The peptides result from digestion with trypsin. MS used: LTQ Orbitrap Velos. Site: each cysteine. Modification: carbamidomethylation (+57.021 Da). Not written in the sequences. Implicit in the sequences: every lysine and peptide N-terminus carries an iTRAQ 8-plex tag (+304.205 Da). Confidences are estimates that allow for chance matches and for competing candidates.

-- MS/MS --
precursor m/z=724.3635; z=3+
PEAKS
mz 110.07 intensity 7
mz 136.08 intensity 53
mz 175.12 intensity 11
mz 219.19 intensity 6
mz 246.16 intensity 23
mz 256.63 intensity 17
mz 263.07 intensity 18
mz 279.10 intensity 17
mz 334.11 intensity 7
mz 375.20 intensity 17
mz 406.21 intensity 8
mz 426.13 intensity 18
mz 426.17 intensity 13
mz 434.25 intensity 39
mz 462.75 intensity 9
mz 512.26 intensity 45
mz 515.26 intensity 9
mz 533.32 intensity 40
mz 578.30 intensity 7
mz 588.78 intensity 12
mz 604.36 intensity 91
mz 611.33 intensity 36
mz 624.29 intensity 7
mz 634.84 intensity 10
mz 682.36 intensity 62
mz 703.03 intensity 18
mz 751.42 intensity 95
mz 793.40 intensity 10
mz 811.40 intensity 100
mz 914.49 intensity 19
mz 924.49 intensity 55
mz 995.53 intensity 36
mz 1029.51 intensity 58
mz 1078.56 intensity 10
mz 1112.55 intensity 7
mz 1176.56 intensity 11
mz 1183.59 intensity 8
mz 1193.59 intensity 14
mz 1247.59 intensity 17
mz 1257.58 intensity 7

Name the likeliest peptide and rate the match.
EVAFYDM[Oxidation]ALEAVHEAR
Posterior probability: 99%
Alternative assignments: none in contention

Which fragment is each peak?
175.12 [y1]; 246.16 [y2]; 375.20 [y3]; 512.26 [y4]; 256.63 [y4^2]; 611.33 [y5]; 682.36 [y6]; 811.40 [y7]; 406.21 [y7^2]; 924.49 [y8]; 462.75 [y8^2]; 995.53 [y9]; 1257.58 [y11]; 434.25 [b1]; 533.32 [b2]; 604.36 [b3]; 751.42 [b4]; 914.49 [b5]; 1029.51 [b6]; 1176.56 [b7]; 1247.59 [b8]; 793.40 [y7-H2O]; 1078.56 [y10-CH4SO]; 1193.59 [y11-CH4SO]; 1112.55 [b7-CH4SO]; 1183.59 [b8-CH4SO]; 703.03 [p-CH4SO^3]; 263.07 [int. DM[Oxidation]]; 279.10 [int. YD]; 334.11 [int. DM[Oxidation]A]; 426.13 [int. YDM[Oxidation]]; 426.17 [int. FYD]; 110.07 [imm. H]; 136.08 [imm. Y]

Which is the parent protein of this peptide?
Uncharacterized protein (PTTT1_LOCUS5751, A0A8J9SNY0), residues 10 to 25.

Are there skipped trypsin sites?
None.

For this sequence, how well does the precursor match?
The theoretical m/z is 724.3630, which gives an error of +0.7 ppm.

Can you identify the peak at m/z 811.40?
The annotation at m/z 811.40 is y7, which stands for the last 7 residues (EAVHEAR), charge 1+.